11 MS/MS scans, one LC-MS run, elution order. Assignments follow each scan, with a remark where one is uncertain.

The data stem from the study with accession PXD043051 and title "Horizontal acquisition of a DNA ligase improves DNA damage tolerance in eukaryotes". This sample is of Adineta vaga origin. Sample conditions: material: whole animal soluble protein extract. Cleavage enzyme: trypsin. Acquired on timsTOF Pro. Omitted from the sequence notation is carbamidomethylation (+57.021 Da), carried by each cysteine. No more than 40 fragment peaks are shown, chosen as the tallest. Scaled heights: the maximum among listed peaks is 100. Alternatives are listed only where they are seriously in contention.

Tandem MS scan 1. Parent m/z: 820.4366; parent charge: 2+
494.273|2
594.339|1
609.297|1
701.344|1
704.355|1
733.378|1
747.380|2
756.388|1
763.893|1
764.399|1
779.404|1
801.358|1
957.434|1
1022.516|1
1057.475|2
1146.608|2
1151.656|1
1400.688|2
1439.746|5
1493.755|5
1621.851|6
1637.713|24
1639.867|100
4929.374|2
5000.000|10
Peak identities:
494.273  b5+
609.297  b6+
733.378  y6+
747.380  b14++
779.404  b8+
1022.516  b10+
1146.608  y10+
1493.755  b14+
1639.867  precursor+
Call: VSHGIDAVKDKVDEK
P(correct): 90%
Other possibilities: nothing close
Modified residues: none
Calculated mass: 1638.8577 Da
Share of listed intensity explained: 65%
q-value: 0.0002
Measured neutral mass: 1638.859 Da

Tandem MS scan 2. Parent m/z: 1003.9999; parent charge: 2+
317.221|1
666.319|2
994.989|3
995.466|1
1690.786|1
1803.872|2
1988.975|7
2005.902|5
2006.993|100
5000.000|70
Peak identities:
317.221  y3+
666.319  b6+
994.989  precursor-H2O++
995.466  b9+
1690.786  b15+
1803.872  b16+
2006.993  precursor+
Call: KDHADVSNQLYANYAIGK
P(correct): 60%
Other possibilities: something unlisted, 40%
Measured neutral mass: 2005.985 Da

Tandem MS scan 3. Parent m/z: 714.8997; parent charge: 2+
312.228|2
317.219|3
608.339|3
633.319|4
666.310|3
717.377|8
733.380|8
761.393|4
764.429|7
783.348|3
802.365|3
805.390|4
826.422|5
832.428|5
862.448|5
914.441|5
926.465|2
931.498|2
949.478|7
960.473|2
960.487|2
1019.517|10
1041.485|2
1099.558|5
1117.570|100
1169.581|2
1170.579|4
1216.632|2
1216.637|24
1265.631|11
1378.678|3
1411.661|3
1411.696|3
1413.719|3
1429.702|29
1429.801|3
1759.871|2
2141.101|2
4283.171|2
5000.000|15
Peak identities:
312.228  b3+
317.219  y3+
862.448  y8+
949.478  y9+
1099.558  y11-H2O+
1117.570  y11+
1216.637  y12+
Call: LVVPASQCGSIIGK
P(correct): 90%
Other possibilities: nothing close
Modified residues: only the fixed ones
Calculated mass: 1427.7806 Da
Share of listed intensity explained: 47%
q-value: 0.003
Measured neutral mass: 1427.785 Da

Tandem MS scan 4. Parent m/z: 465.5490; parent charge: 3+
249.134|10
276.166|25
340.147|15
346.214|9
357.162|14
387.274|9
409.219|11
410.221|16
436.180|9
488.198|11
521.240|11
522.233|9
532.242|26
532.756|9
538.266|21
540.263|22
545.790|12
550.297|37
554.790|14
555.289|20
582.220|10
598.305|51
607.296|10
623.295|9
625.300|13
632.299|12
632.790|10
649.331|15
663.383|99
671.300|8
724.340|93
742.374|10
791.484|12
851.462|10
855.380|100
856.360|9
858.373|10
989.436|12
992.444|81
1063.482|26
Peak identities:
276.166  y2+
409.219  int. TVAH
521.240  y4-NH3+
532.242  y8++
538.266  y4+
540.263  b5+
623.295  y10-H2O++
632.299  y10++
671.300  b6+
724.340  y5+
855.380  y6+
992.444  y7+
1063.482  y8+
Call: MTVAHMWFDTR
P(correct): 99%
Other possibilities: nothing close
Modified residues: none
Calculated mass: 1393.6271 Da
Share of listed intensity explained: 49%
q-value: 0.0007
Measured neutral mass: 1393.625 Da

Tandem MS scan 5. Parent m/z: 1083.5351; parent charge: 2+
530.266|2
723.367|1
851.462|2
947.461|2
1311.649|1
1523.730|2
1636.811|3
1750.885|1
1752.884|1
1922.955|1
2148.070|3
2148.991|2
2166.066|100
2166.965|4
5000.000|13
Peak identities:
530.266  b5+
723.367  y7+
947.461  y9+
1311.649  y13+
1523.730  y15+
1636.811  y16+
2166.066  precursor+
Call: IMGLDLPDGGHLSHGYATPSK
P(correct): 90%
Other possibilities: nothing close
Modified residues: none
Calculated mass: 2165.0575 Da
Share of listed intensity explained: 80%
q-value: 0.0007
Measured neutral mass: 2165.056 Da

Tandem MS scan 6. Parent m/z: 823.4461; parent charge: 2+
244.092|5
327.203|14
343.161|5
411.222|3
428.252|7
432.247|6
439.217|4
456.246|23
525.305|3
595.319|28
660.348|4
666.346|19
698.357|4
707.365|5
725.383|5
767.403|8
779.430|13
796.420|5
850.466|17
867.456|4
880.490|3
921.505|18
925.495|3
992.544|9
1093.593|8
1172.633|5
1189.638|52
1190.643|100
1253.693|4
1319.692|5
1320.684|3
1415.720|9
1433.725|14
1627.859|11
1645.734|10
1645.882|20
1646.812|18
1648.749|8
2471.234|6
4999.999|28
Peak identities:
327.203  int. AAAI
432.247  y4+
666.346  y6+
725.383  b7+
779.430  y7+
796.420  b8+
850.466  y8+
867.456  b9+
921.505  y9+
992.544  y10+
1645.882  precursor+
Call: LINEPSAAAIAYGLDK
P(correct): 90%
Other possibilities: nothing close
Modified residues: none
Calculated mass: 1644.8723 Da
Share of listed intensity explained: 25%
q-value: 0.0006
Measured neutral mass: 1644.878 Da

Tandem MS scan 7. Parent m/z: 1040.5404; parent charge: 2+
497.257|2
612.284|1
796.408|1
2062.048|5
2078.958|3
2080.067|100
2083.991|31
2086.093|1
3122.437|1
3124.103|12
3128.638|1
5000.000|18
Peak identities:
497.257  y4+
612.284  y5+
796.408  y7+
2080.067  precursor+
Call: KLESDINELEIALDHANR
P(correct): 60%
Other possibilities: something unlisted, 40%
Measured neutral mass: 2079.066 Da

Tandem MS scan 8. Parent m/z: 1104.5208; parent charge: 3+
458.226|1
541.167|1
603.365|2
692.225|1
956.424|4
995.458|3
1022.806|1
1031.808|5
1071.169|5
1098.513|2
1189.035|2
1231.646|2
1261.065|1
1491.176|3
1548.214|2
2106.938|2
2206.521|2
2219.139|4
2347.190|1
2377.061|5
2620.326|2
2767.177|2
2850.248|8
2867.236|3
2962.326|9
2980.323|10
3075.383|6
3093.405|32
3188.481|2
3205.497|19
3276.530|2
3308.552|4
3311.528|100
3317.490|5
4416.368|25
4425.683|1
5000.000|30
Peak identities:
692.225  b6+
1098.513  precursor-H2O+++
1491.176  b29++
2219.139  y23+
2347.190  y24+
2620.326  y26+
2850.248  b28-H2O+
3093.405  y30-H2O+
3311.528  precursor+
Call: EAESCDCLQGFQLTHSLGGGTGSGM[Oxidation]GTLLIAK
P(correct): 55%
Other possibilities: EAESCDCLQGFQLTHSLGGGTGAGM[Oxidation]GTLLISK, 5%; something unlisted, 40%
Measured neutral mass: 3310.541 Da

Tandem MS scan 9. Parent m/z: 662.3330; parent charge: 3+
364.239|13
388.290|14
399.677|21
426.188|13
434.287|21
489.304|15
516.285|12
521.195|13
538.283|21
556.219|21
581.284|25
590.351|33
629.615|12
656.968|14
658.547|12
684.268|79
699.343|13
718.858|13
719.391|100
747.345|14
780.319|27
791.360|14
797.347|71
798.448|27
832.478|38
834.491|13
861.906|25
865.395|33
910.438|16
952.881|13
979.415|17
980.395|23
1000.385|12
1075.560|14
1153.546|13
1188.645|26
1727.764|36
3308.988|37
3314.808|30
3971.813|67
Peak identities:
489.304  y4+
538.283  y9++
590.351  y5+
684.268  b6+
719.391  y6+
780.319  b7-NH3+
797.347  b7+
832.478  y7+
910.438  b8+
1075.560  y9+
1188.645  y10+
Call: YYGGNEIIDQIETLTQK
P(correct): 90%
Other possibilities: nothing close
Modified residues: none
Calculated mass: 1983.9789 Da
Share of listed intensity explained: 43%
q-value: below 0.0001
Measured neutral mass: 1983.977 Da

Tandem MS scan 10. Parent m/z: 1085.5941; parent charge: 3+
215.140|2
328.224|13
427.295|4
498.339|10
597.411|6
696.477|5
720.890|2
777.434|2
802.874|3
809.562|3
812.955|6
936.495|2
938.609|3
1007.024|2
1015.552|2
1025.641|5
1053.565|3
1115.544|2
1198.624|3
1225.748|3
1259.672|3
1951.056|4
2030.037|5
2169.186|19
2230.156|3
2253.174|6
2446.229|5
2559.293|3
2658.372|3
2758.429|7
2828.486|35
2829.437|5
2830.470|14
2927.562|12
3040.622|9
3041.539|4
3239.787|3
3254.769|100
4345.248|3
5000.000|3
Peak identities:
215.140  b2+
328.224  b3+
427.295  b4+
498.339  y4+
597.411  y5+
696.477  y6+
720.890  b13++
777.434  b14++
809.562  y7+
812.955  b15++
936.495  b17++
938.609  y8+
1007.024  b19-NH3++
1025.641  y9+
1053.565  y20++
1225.748  y11+
1259.672  y23++
2030.037  b19+
2230.156  b21+
2253.174  y21+
2446.229  b23+
2559.293  b24+
2658.372  b25+
2828.486  y26+
2927.562  y27+
3040.622  y28+
3254.769  precursor+
Call: TILVPNVHQFPGHIACSSASLSEIVVPIIR
P(correct): 50%
Other possibilities: TIIVPNVHQFPGHIACSSASLSEIVVPIIR, 50%
Measured neutral mass: 3253.760 Da

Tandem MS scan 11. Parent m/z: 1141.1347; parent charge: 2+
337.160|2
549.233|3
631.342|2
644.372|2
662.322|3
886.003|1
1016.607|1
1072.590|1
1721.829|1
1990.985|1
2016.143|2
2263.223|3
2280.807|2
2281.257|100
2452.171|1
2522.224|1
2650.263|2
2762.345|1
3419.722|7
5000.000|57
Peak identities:
337.160  b3+
549.233  b5+
662.322  b6+
1016.607  y9+
1072.590  y19++
2016.143  y18+
2281.257  precursor+
Call: HQAPDLYLDVLLQSLSILSR
P(correct): 90%
Other possibilities: nothing close
Modified residues: none
Calculated mass: 2280.2478 Da
Share of listed intensity explained: 58%
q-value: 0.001
Measured neutral mass: 2280.255 Da